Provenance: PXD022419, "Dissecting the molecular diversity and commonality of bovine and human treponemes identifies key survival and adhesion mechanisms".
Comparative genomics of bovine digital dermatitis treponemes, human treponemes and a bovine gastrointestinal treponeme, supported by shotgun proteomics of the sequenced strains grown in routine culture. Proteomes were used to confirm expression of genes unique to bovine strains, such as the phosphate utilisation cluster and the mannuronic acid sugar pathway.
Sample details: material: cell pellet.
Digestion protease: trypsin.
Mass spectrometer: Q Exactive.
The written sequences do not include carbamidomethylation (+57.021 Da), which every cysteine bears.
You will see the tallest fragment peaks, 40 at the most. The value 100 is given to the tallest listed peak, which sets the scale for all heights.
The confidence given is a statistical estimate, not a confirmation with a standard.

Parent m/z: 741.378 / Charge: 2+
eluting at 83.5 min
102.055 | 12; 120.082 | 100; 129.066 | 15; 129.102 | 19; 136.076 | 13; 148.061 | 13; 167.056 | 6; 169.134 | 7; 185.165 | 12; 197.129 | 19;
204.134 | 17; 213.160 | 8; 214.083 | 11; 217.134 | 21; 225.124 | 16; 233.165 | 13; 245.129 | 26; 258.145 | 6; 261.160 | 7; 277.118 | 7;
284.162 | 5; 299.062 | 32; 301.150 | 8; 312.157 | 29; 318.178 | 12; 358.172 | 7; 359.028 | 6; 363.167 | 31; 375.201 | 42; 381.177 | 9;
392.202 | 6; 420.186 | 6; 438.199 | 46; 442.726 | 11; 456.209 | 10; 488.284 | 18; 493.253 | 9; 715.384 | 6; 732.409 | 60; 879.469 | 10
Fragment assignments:
204.134,y2
318.178,y3
375.201,y4
488.284,y5
732.409,y7
879.469,y8
225.124,b2
312.157,b3
456.209,b5
129.102,y1-H2O
301.150,y3-NH3
358.172,y4-NH3
715.384,y7-NH3
381.177,b4-H2O
438.199,b5-H2O
197.129,a2
284.162,a3
217.134,int(FP-CO)
233.165,int(FI-CO)
245.129,int(FP)
261.160,int(FI)
120.082,F immonium
Interpretation: [Gln->pyro-Glu]-QISSGFFPFIGNGK
Match confidence: 99%
PTMs: cyclisation to pyroglutamate on the N-terminus
Chemical formula: C71H100N16O19
Calculated monoisotopic mass: 1480.7351 Da
Intensity explained: 70%
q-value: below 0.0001
Precursor neutral mass: 1480.741 Da
Residues the ladder does not order: Q1-I2, S4-G5, P8-F9, G13-K14